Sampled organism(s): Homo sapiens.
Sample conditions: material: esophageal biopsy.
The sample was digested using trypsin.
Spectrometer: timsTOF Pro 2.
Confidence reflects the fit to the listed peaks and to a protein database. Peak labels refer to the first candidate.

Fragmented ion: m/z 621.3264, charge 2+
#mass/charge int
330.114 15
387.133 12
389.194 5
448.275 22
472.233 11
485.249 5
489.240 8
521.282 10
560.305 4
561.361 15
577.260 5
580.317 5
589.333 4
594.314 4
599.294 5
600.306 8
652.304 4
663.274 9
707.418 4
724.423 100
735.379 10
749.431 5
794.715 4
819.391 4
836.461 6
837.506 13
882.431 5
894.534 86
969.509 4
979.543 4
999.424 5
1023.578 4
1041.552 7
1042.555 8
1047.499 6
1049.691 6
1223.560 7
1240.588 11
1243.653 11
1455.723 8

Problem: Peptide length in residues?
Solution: 11 residues.

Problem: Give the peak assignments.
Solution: b3-H2O+ at 330.114; b4-H2O+ at 387.133; y4+ at 448.275; y9++ at 521.282; y5+ at 561.361; b6-H2O+ at 663.274; y6+ at 724.423; y7+ at 837.506; y8+ at 894.534; y9+ at 1041.552; y9+ isotope at 1042.555

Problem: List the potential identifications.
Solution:
1) EAM(+15.99)GIYISTLK (very strong)

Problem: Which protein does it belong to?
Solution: Activator of 90 kDa heat shock protein ATPase homolog 1 (AHSA1, O95433), residues 146 to 156.